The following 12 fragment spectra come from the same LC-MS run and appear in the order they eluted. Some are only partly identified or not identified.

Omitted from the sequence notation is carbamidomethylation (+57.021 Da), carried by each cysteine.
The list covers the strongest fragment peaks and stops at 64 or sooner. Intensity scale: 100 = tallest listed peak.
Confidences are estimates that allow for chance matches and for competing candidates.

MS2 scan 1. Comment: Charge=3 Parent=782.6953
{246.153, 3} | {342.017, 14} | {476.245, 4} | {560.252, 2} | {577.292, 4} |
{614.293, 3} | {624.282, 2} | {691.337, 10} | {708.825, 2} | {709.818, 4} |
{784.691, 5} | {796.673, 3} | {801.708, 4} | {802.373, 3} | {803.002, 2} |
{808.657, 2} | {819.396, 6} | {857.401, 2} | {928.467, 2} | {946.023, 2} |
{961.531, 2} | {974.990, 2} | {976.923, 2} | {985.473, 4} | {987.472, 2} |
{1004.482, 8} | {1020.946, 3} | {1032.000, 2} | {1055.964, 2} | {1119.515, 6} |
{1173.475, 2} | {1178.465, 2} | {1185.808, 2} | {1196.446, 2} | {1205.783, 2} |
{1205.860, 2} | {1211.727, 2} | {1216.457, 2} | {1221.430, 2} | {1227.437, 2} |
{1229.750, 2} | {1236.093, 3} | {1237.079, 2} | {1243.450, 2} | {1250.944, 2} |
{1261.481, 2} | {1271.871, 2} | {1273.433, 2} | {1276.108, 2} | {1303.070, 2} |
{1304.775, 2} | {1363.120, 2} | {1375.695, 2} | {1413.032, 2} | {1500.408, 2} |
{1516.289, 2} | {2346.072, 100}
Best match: VGTASQQNAAGNQN(deam)GQQNTTEAR
P(correct): 0.99
Share of listed intensity explained: 61% | Source protein: Zinc finger protein (CPM_1148, A0A1N5UXQ0)
Assigned peaks:
{246.153, 3} "y2" | {342.017, 14} "?" | {476.245, 4} "y4" | {560.252, 2} "y10++" | {577.292, 4} "y5" |
{614.293, 3} "?" | {624.282, 2} "y11++" | {691.337, 10} "y6" | {708.825, 2} "?" | {709.818, 4} "y13++" |
{784.691, 5} "?" | {796.673, 3} "?" | {801.708, 4} "?" | {802.373, 3} "y7-NH3" | {803.002, 2} "?" |
{808.657, 2} "?" | {819.396, 6} "y7" | {857.401, 2} "b9" | {928.467, 2} "?" | {946.023, 2} "?" |
{961.531, 2} "?" | {974.990, 2} "?" | {976.923, 2} "?" | {985.473, 4} "b11" | {987.472, 2} "?" |
{1004.482, 8} "y9" | {1020.946, 3} "?" | {1032.000, 2} "?" | {1055.964, 2} "?" | {1119.515, 6} "y10" |
{1173.475, 2} "?" | {1178.465, 2} "?" | {1185.808, 2} "?" | {1196.446, 2} "?" | {1205.783, 2} "?" |
{1205.860, 2} "?" | {1211.727, 2} "?" | {1216.457, 2} "?" | {1221.430, 2} "?" | {1227.437, 2} "?" |
{1229.750, 2} "?" | {1236.093, 3} "?" | {1237.079, 2} "?" | {1243.450, 2} "?" | {1250.944, 2} "?" |
{1261.481, 2} "?" | {1271.871, 2} "?" | {1273.433, 2} "?" | {1276.108, 2} "?" | {1303.070, 2} "?" |
{1304.775, 2} "?" | {1363.120, 2} "?" | {1375.695, 2} "?" | {1413.032, 2} "?" | {1500.408, 2} "?" |
{1516.289, 2} "?" | {2346.072, 100} "p"

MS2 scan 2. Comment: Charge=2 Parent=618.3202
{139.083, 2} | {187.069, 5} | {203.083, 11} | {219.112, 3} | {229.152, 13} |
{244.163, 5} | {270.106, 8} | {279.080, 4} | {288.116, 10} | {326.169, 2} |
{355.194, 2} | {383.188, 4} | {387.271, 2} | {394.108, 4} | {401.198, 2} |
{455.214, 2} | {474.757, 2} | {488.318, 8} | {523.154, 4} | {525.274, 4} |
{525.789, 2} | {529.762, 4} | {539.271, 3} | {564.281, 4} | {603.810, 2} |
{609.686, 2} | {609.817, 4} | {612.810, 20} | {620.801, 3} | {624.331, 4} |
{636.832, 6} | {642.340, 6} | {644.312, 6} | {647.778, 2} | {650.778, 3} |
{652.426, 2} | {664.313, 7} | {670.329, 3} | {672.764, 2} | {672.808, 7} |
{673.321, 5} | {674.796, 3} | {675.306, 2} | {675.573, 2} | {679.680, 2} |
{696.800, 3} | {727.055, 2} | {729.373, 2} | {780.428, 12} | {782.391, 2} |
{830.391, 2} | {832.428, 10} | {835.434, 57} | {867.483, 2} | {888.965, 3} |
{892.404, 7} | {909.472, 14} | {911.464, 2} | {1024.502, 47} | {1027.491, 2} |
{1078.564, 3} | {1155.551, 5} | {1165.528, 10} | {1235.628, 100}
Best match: GETLPDLEHPK
P(correct): 0.40
Assigned peaks:
{139.083, 2} "?" | {187.069, 5} "b2" | {203.083, 11} "?" | {219.112, 3} "?" | {229.152, 13} "?" |
{244.163, 5} "y2" | {270.106, 8} "b3-H2O" | {279.080, 4} "?" | {288.116, 10} "b3" | {326.169, 2} "?" |
{355.194, 2} "?" | {383.188, 4} "b4-H2O" | {387.271, 2} "?" | {394.108, 4} "?" | {401.198, 2} "b4" |
{455.214, 2} "?" | {474.757, 2} "y8++" | {488.318, 8} "?" | {523.154, 4} "?" | {525.274, 4} "y9++" |
{525.789, 2} "?" | {529.762, 4} "?" | {539.271, 3} "?" | {564.281, 4} "?" | {603.810, 2} "?" |
{609.686, 2} "?" | {609.817, 4} "?" | {612.810, 20} "?" | {620.801, 3} "?" | {624.331, 4} "?" |
{636.832, 6} "?" | {642.340, 6} "?" | {644.312, 6} "?" | {647.778, 2} "?" | {650.778, 3} "?" |
{652.426, 2} "?" | {664.313, 7} "?" | {670.329, 3} "?" | {672.764, 2} "?" | {672.808, 7} "?" |
{673.321, 5} "?" | {674.796, 3} "?" | {675.306, 2} "?" | {675.573, 2} "?" | {679.680, 2} "?" |
{696.800, 3} "?" | {727.055, 2} "?" | {729.373, 2} "?" | {780.428, 12} "?" | {782.391, 2} "?" |
{830.391, 2} "?" | {832.428, 10} "?" | {835.434, 57} "?" | {867.483, 2} "?" | {888.965, 3} "?" |
{892.404, 7} "?" | {909.472, 14} "?" | {911.464, 2} "?" | {1024.502, 47} "?" | {1027.491, 2} "?" |
{1078.564, 3} "?" | {1155.551, 5} "?" | {1165.528, 10} "?" | {1235.628, 100} "?"

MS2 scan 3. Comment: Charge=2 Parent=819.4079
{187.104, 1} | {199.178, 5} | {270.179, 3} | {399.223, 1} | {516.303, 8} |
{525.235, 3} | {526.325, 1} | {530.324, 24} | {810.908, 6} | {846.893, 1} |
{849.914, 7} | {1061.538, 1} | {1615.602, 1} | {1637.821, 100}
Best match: EGYKVDMDNVQIVK
P(correct): 0.60
Assigned peaks:
{187.104, 1} "?" | {199.178, 5} "?" | {270.179, 3} "?" | {399.223, 1} "y7-H2O++" | {516.303, 8} "?" |
{525.235, 3} "?" | {526.325, 1} "?" | {530.324, 24} "?" | {810.908, 6} "p-NH3++" | {846.893, 1} "?" |
{849.914, 7} "?" | {1061.538, 1} "y9" | {1615.602, 1} "?" | {1637.821, 100} "p"

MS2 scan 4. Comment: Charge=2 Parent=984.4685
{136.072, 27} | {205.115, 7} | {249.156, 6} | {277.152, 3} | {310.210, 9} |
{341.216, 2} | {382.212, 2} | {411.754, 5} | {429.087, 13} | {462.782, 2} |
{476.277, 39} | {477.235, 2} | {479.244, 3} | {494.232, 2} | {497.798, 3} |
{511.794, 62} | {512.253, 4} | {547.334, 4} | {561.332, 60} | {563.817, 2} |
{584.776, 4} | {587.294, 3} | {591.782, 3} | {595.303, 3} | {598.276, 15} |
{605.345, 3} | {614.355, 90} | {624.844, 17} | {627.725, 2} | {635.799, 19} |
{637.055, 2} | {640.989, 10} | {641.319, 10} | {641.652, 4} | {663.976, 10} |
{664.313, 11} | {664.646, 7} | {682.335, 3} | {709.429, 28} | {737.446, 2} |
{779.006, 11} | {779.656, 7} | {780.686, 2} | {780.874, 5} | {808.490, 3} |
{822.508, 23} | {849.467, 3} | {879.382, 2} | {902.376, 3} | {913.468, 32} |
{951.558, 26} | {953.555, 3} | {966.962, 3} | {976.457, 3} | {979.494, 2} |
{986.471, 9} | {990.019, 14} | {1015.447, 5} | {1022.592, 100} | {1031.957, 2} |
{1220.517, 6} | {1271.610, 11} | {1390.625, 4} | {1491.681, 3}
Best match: YLTVTGLSQENGDDGSVGR
P(correct): 0.40
Assigned peaks:
{136.072, 27} "?" | {205.115, 7} "?" | {249.156, 6} "a2" | {277.152, 3} "b2" | {310.210, 9} "?" |
{341.216, 2} "?" | {382.212, 2} "?" | {411.754, 5} "?" | {429.087, 13} "?" | {462.782, 2} "?" |
{476.277, 39} "?" | {477.235, 2} "?" | {479.244, 3} "?" | {494.232, 2} "?" | {497.798, 3} "?" |
{511.794, 62} "?" | {512.253, 4} "?" | {547.334, 4} "?" | {561.332, 60} "?" | {563.817, 2} "?" |
{584.776, 4} "?" | {587.294, 3} "?" | {591.782, 3} "?" | {595.303, 3} "?" | {598.276, 15} "?" |
{605.345, 3} "?" | {614.355, 90} "?" | {624.844, 17} "?" | {627.725, 2} "?" | {635.799, 19} "?" |
{637.055, 2} "?" | {640.989, 10} "?" | {641.319, 10} "?" | {641.652, 4} "?" | {663.976, 10} "?" |
{664.313, 11} "?" | {664.646, 7} "?" | {682.335, 3} "?" | {709.429, 28} "?" | {737.446, 2} "?" |
{779.006, 11} "?" | {779.656, 7} "?" | {780.686, 2} "?" | {780.874, 5} "?" | {808.490, 3} "?" |
{822.508, 23} "?" | {849.467, 3} "?" | {879.382, 2} "?" | {902.376, 3} "?" | {913.468, 32} "?" |
{951.558, 26} "?" | {953.555, 3} "?" | {966.962, 3} "?" | {976.457, 3} "?" | {979.494, 2} "?" |
{986.471, 9} "?" | {990.019, 14} "?" | {1015.447, 5} "?" | {1022.592, 100} "?" | {1031.957, 2} "?" |
{1220.517, 6} "y12" | {1271.610, 11} "?" | {1390.625, 4} "y14" | {1491.681, 3} "y15"

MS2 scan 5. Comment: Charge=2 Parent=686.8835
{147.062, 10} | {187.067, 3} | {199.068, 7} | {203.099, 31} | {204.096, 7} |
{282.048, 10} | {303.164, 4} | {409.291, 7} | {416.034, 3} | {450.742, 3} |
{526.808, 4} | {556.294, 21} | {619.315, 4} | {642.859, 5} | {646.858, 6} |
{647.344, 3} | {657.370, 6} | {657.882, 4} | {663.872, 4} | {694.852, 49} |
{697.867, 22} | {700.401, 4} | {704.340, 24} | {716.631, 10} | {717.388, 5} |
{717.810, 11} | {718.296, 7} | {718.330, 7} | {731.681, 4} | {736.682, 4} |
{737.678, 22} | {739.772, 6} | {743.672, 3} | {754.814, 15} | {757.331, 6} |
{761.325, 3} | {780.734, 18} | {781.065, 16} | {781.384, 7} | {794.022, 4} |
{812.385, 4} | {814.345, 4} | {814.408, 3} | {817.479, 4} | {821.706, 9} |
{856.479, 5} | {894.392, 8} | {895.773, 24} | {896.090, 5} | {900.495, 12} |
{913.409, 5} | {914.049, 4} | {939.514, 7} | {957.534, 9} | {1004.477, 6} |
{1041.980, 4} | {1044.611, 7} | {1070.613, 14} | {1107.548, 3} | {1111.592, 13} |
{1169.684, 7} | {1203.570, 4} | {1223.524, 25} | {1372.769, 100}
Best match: KLLEGESVTIVNA
P(correct): 0.60
Assigned peaks:
{147.062, 10} "?" | {187.067, 3} "?" | {199.068, 7} "?" | {203.099, 31} "?" | {204.096, 7} "y2" |
{282.048, 10} "?" | {303.164, 4} "y3" | {409.291, 7} "?" | {416.034, 3} "?" | {450.742, 3} "?" |
{526.808, 4} "b10-H2O++" | {556.294, 21} "?" | {619.315, 4} "?" | {642.859, 5} "?" | {646.858, 6} "?" |
{647.344, 3} "?" | {657.370, 6} "?" | {657.882, 4} "?" | {663.872, 4} "?" | {694.852, 49} "?" |
{697.867, 22} "?" | {700.401, 4} "?" | {704.340, 24} "?" | {716.631, 10} "?" | {717.388, 5} "?" |
{717.810, 11} "?" | {718.296, 7} "?" | {718.330, 7} "?" | {731.681, 4} "?" | {736.682, 4} "?" |
{737.678, 22} "?" | {739.772, 6} "?" | {743.672, 3} "?" | {754.814, 15} "?" | {757.331, 6} "?" |
{761.325, 3} "?" | {780.734, 18} "?" | {781.065, 16} "?" | {781.384, 7} "?" | {794.022, 4} "?" |
{812.385, 4} "?" | {814.345, 4} "?" | {814.408, 3} "?" | {817.479, 4} "?" | {821.706, 9} "?" |
{856.479, 5} "b8" | {894.392, 8} "?" | {895.773, 24} "?" | {896.090, 5} "?" | {900.495, 12} "?" |
{913.409, 5} "?" | {914.049, 4} "?" | {939.514, 7} "b9-H2O" | {957.534, 9} "b9" | {1004.477, 6} "?" |
{1041.980, 4} "?" | {1044.611, 7} "?" | {1070.613, 14} "b10" | {1107.548, 3} "?" | {1111.592, 13} "?" |
{1169.684, 7} "b11" | {1203.570, 4} "?" | {1223.524, 25} "?" | {1372.769, 100} "p"

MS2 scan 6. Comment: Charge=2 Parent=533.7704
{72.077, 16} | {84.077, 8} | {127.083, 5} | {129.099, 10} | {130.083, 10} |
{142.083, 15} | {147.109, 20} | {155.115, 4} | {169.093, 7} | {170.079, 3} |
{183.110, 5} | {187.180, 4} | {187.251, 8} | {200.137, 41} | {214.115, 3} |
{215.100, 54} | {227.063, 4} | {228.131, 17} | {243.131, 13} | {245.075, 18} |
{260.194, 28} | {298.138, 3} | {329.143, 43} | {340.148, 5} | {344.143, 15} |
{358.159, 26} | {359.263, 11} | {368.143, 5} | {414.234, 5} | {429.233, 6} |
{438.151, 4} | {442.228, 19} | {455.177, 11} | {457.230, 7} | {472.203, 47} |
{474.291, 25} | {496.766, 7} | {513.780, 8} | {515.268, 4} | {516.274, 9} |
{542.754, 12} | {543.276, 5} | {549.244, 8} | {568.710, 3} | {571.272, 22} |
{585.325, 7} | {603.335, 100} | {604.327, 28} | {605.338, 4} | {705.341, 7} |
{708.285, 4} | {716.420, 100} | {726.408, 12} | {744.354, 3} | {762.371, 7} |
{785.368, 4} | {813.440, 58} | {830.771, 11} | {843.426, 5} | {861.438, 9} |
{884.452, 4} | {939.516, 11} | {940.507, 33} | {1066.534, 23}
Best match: DVNIEDVIK with a sodium ion in place of a proton (+21.982 Da); the site is not settled
P(correct): 0.90
Source protein: Large ribosomal subunit protein P1 (rpl12, A0A1N5SIB9)
Assigned peaks:
{72.077, 16} "?" | {84.077, 8} "?" | {127.083, 5} "?" | {129.099, 10} "?" | {130.083, 10} "y1-NH3" |
{142.083, 15} "?" | {147.109, 20} "y1" | {155.115, 4} "?" | {169.093, 7} "?" | {170.079, 3} "?" |
{183.110, 5} "?" | {187.180, 4} "?" | {187.251, 8} "?" | {200.137, 41} "?" | {214.115, 3} "?" |
{215.100, 54} "b2" | {227.063, 4} "?" | {228.131, 17} "?" | {243.131, 13} "?" | {245.075, 18} "?" |
{260.194, 28} "y2" | {298.138, 3} "?" | {329.143, 43} "b3" | {340.148, 5} "?" | {344.143, 15} "?" |
{358.159, 26} "?" | {359.263, 11} "y3" | {368.143, 5} "?" | {414.234, 5} "a4" | {429.233, 6} "?" |
{438.151, 4} "?" | {442.228, 19} "b4" | {455.177, 11} "?" | {457.230, 7} "?" | {472.203, 47} "?" |
{474.291, 25} "y4" | {496.766, 7} "?" | {513.780, 8} "?" | {515.268, 4} "?" | {516.274, 9} "?" |
{542.754, 12} "?" | {543.276, 5} "?" | {549.244, 8} "?" | {568.710, 3} "?" | {571.272, 22} "?" |
{585.325, 7} "?" | {603.335, 100} "?" | {604.327, 28} "?" | {605.338, 4} "?" | {705.341, 7} "?" |
{708.285, 4} "b6" | {716.420, 100} "?" | {726.408, 12} "?" | {744.354, 3} "?" | {762.371, 7} "?" |
{785.368, 4} "?" | {813.440, 58} "?" | {830.771, 11} "?" | {843.426, 5} "?" | {861.438, 9} "?" |
{884.452, 4} "?" | {939.516, 11} "?" | {940.507, 33} "?" | {1066.534, 23} "p"

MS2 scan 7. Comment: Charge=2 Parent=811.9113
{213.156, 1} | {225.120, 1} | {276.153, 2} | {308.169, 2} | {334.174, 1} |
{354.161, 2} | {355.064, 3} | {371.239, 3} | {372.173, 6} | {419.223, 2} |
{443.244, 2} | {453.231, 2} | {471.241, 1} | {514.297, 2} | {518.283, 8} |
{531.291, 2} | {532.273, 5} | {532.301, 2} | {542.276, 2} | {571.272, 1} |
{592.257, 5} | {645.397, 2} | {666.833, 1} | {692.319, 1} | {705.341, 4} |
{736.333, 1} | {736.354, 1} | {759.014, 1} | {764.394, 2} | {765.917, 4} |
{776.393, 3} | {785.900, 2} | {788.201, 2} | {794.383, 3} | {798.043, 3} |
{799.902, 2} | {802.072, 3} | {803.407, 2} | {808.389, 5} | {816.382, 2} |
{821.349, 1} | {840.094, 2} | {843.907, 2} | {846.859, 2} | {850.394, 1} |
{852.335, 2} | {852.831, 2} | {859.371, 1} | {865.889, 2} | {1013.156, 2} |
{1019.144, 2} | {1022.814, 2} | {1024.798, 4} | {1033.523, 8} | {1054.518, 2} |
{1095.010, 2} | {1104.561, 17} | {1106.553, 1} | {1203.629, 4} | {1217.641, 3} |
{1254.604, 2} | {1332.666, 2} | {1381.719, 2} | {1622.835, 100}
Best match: ELYNDETLLIQSGK
P(correct): 0.70
Assigned peaks:
{213.156, 1} "?" | {225.120, 1} "b2-H2O" | {276.153, 2} "?" | {308.169, 2} "?" | {334.174, 1} "?" |
{354.161, 2} "?" | {355.064, 3} "?" | {371.239, 3} "?" | {372.173, 6} "?" | {419.223, 2} "y4" |
{443.244, 2} "?" | {453.231, 2} "?" | {471.241, 1} "?" | {514.297, 2} "y5-H2O" | {518.283, 8} "?" |
{531.291, 2} "?" | {532.273, 5} "?" | {532.301, 2} "y5" | {542.276, 2} "?" | {571.272, 1} "?" |
{592.257, 5} "?" | {645.397, 2} "y6" | {666.833, 1} "?" | {692.319, 1} "?" | {705.341, 4} "?" |
{736.333, 1} "?" | {736.354, 1} "?" | {759.014, 1} "?" | {764.394, 2} "?" | {765.917, 4} "?" |
{776.393, 3} "?" | {785.900, 2} "?" | {788.201, 2} "?" | {794.383, 3} "?" | {798.043, 3} "?" |
{799.902, 2} "?" | {802.072, 3} "?" | {803.407, 2} "p-NH3++" | {808.389, 5} "?" | {816.382, 2} "?" |
{821.349, 1} "?" | {840.094, 2} "?" | {843.907, 2} "?" | {846.859, 2} "?" | {850.394, 1} "?" |
{852.335, 2} "?" | {852.831, 2} "?" | {859.371, 1} "?" | {865.889, 2} "?" | {1013.156, 2} "?" |
{1019.144, 2} "?" | {1022.814, 2} "?" | {1024.798, 4} "?" | {1033.523, 8} "?" | {1054.518, 2} "?" |
{1095.010, 2} "?" | {1104.561, 17} "?" | {1106.553, 1} "?" | {1203.629, 4} "?" | {1217.641, 3} "y11" |
{1254.604, 2} "?" | {1332.666, 2} "b11" | {1381.719, 2} "?" | {1622.835, 100} "p"

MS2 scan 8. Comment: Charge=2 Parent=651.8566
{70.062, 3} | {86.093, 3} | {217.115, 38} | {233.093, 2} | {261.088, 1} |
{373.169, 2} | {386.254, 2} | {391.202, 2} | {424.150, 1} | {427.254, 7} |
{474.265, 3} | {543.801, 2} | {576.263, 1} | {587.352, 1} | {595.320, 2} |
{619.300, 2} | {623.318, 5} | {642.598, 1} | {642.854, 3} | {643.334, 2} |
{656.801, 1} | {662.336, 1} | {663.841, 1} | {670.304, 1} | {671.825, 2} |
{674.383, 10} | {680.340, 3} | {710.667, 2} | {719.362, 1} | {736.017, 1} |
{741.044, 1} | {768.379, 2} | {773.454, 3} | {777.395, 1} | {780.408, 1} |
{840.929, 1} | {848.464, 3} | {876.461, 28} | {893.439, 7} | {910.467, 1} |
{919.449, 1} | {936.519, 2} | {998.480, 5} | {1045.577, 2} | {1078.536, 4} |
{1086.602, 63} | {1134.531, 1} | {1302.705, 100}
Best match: TGVDIHGPVPLPT
P(correct): 0.99
Share of listed intensity explained: 79% | Source protein: Small ribosomal subunit protein uS10 (rps10, A0A1N5VIN3) | Peptide ends: one end was not made by the enzyme
Assigned peaks:
{70.062, 3} "?" | {86.093, 3} "?" | {217.115, 38} "y2" | {233.093, 2} "?" | {261.088, 1} "?" |
{373.169, 2} "b4" | {386.254, 2} "?" | {391.202, 2} "?" | {424.150, 1} "?" | {427.254, 7} "y4" |
{474.265, 3} "?" | {543.801, 2} "b11++" | {576.263, 1} "?" | {587.352, 1} "?" | {595.320, 2} "a6" |
{619.300, 2} "?" | {623.318, 5} "b6" | {642.598, 1} "?" | {642.854, 3} "p-H2O++" | {643.334, 2} "p-NH3++" |
{656.801, 1} "?" | {662.336, 1} "b7-H2O" | {663.841, 1} "?" | {670.304, 1} "?" | {671.825, 2} "?" |
{674.383, 10} "?" | {680.340, 3} "b7" | {710.667, 2} "?" | {719.362, 1} "?" | {736.017, 1} "?" |
{741.044, 1} "?" | {768.379, 2} "?" | {773.454, 3} "?" | {777.395, 1} "b8" | {780.408, 1} "?" |
{840.929, 1} "?" | {848.464, 3} "a9" | {876.461, 28} "b9" | {893.439, 7} "?" | {910.467, 1} "?" |
{919.449, 1} "?" | {936.519, 2} "?" | {998.480, 5} "?" | {1045.577, 2} "y10" | {1078.536, 4} "?" |
{1086.602, 63} "b11" | {1134.531, 1} "?" | {1302.705, 100} "p"

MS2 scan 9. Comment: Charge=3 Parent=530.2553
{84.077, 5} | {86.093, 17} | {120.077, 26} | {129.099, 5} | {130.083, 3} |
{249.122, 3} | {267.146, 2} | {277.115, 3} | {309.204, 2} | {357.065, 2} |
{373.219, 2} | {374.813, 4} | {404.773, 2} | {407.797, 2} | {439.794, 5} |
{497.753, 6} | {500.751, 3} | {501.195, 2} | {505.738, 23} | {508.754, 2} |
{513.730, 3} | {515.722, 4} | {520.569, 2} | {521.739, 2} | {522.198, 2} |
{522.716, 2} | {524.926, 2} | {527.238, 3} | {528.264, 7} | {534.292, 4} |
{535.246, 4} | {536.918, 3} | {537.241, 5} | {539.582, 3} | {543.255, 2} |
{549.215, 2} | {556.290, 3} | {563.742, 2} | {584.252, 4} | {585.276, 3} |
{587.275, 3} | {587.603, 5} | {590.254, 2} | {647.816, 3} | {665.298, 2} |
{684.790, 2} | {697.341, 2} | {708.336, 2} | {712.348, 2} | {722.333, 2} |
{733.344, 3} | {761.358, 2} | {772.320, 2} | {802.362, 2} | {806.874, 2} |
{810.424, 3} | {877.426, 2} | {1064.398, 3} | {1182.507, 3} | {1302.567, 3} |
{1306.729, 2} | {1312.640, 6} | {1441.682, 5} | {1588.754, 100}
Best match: unknown

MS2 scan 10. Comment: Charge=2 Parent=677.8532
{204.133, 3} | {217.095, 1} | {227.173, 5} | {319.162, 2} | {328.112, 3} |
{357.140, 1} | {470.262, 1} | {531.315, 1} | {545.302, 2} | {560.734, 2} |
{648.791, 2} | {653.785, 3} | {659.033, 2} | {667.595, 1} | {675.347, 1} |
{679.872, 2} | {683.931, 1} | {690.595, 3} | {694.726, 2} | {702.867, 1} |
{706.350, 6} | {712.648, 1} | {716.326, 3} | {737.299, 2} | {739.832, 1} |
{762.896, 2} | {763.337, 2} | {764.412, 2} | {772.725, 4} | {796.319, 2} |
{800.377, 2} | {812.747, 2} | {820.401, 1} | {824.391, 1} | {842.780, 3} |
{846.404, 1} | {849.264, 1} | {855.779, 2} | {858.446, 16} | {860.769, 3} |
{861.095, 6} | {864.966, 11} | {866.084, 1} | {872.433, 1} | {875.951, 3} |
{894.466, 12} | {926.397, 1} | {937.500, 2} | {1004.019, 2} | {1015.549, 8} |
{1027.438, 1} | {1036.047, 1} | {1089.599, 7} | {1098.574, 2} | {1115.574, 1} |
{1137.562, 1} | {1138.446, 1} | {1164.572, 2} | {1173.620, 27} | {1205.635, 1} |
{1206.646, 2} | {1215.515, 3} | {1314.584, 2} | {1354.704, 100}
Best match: unidentified

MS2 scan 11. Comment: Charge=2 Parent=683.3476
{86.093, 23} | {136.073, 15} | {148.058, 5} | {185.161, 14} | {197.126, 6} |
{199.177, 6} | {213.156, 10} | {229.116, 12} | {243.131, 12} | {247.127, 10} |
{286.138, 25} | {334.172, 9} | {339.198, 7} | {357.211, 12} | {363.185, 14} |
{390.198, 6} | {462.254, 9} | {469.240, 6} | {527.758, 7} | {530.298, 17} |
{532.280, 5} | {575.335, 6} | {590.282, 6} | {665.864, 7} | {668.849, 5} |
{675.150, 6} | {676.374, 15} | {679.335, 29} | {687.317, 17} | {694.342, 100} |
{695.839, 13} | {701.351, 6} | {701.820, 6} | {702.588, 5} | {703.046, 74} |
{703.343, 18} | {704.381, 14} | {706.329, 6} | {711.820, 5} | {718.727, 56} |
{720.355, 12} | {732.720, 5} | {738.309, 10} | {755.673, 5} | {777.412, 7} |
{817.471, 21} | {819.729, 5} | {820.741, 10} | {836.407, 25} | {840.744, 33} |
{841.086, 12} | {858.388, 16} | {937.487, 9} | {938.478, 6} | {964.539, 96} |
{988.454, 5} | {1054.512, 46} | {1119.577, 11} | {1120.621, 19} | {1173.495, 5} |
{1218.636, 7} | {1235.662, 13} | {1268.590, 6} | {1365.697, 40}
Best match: YGIPVPESYLVE
P(correct): 0.45
Assigned peaks:
{86.093, 23} "?" | {136.073, 15} "?" | {148.058, 5} "y1" | {185.161, 14} "?" | {197.126, 6} "?" |
{199.177, 6} "?" | {213.156, 10} "?" | {229.116, 12} "y2-H2O" | {243.131, 12} "?" | {247.127, 10} "y2" |
{286.138, 25} "?" | {334.172, 9} "b3" | {339.198, 7} "?" | {357.211, 12} "?" | {363.185, 14} "?" |
{390.198, 6} "?" | {462.254, 9} "?" | {469.240, 6} "?" | {527.758, 7} "?" | {530.298, 17} "b5" |
{532.280, 5} "?" | {575.335, 6} "?" | {590.282, 6} "?" | {665.864, 7} "?" | {668.849, 5} "?" |
{675.150, 6} "?" | {676.374, 15} "?" | {679.335, 29} "?" | {687.317, 17} "?" | {694.342, 100} "?" |
{695.839, 13} "?" | {701.351, 6} "?" | {701.820, 6} "?" | {702.588, 5} "?" | {703.046, 74} "?" |
{703.343, 18} "?" | {704.381, 14} "?" | {706.329, 6} "?" | {711.820, 5} "?" | {718.727, 56} "?" |
{720.355, 12} "?" | {732.720, 5} "?" | {738.309, 10} "?" | {755.673, 5} "?" | {777.412, 7} "?" |
{817.471, 21} "?" | {819.729, 5} "?" | {820.741, 10} "?" | {836.407, 25} "y7" | {840.744, 33} "?" |
{841.086, 12} "?" | {858.388, 16} "?" | {937.487, 9} "?" | {938.478, 6} "?" | {964.539, 96} "?" |
{988.454, 5} "?" | {1054.512, 46} "?" | {1119.577, 11} "b10" | {1120.621, 19} "?" | {1173.495, 5} "?" |
{1218.636, 7} "b11" | {1235.662, 13} "?" | {1268.590, 6} "?" | {1365.697, 40} "p"

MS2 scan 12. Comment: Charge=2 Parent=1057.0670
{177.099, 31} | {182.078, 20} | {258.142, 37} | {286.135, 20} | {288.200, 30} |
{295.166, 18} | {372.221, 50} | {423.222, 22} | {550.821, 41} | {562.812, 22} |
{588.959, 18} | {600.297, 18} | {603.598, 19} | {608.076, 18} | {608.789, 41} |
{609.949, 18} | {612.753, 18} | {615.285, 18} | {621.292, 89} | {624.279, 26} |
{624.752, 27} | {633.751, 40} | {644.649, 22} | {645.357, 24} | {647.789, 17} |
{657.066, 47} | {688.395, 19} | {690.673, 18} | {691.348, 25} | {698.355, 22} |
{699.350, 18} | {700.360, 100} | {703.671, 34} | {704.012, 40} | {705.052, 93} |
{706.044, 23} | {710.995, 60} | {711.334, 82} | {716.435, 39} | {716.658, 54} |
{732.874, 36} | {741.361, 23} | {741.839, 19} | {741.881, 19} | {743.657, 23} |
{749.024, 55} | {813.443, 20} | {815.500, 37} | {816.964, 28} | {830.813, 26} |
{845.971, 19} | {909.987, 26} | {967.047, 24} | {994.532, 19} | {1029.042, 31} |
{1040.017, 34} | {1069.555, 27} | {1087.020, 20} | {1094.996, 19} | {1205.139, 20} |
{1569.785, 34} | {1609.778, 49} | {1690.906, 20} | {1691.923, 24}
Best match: LVRPDVAENVENQLIQLY
P(correct): 0.55
Assigned peaks:
{177.099, 31} "?" | {182.078, 20} "y1" | {258.142, 37} "?" | {286.135, 20} "?" | {288.200, 30} "?" |
{295.166, 18} "y2" | {372.221, 50} "?" | {423.222, 22} "y3" | {550.821, 41} "?" | {562.812, 22} "?" |
{588.959, 18} "?" | {600.297, 18} "?" | {603.598, 19} "?" | {608.076, 18} "?" | {608.789, 41} "?" |
{609.949, 18} "?" | {612.753, 18} "?" | {615.285, 18} "?" | {621.292, 89} "?" | {624.279, 26} "?" |
{624.752, 27} "?" | {633.751, 40} "?" | {644.649, 22} "?" | {645.357, 24} "?" | {647.789, 17} "?" |
{657.066, 47} "?" | {688.395, 19} "?" | {690.673, 18} "?" | {691.348, 25} "?" | {698.355, 22} "?" |
{699.350, 18} "?" | {700.360, 100} "?" | {703.671, 34} "?" | {704.012, 40} "?" | {705.052, 93} "?" |
{706.044, 23} "?" | {710.995, 60} "?" | {711.334, 82} "?" | {716.435, 39} "?" | {716.658, 54} "?" |
{732.874, 36} "b13++" | {741.361, 23} "?" | {741.839, 19} "?" | {741.881, 19} "?" | {743.657, 23} "?" |
{749.024, 55} "?" | {813.443, 20} "?" | {815.500, 37} "?" | {816.964, 28} "?" | {830.813, 26} "?" |
{845.971, 19} "b15++" | {909.987, 26} "b16++" | {967.047, 24} "?" | {994.532, 19} "b9" | {1029.042, 31} "?" |
{1040.017, 34} "?" | {1069.555, 27} "?" | {1087.020, 20} "?" | {1094.996, 19} "?" | {1205.139, 20} "?" |
{1569.785, 34} "?" | {1609.778, 49} "?" | {1690.906, 20} "b15" | {1691.923, 24} "b15 M+1"

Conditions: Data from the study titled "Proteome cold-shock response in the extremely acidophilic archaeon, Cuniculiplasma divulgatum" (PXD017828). Biological source: Cuniculiplasma divulgatum. The study asks how the acidophilic archaeon Cuniculiplasma divulgatum responds to a short cold shock. Triplicate exponential cultures grown at 37 °C were split; one half was placed at 0 °C for 3 h while the other half stayed at 37 °C, and intracellular proteomes were compared by label-free quantification. Conditions of this sample: strain: S5 (JCM 30642T); material: cells; medium: modified DSMZ medium 88. The digestion used trypsin.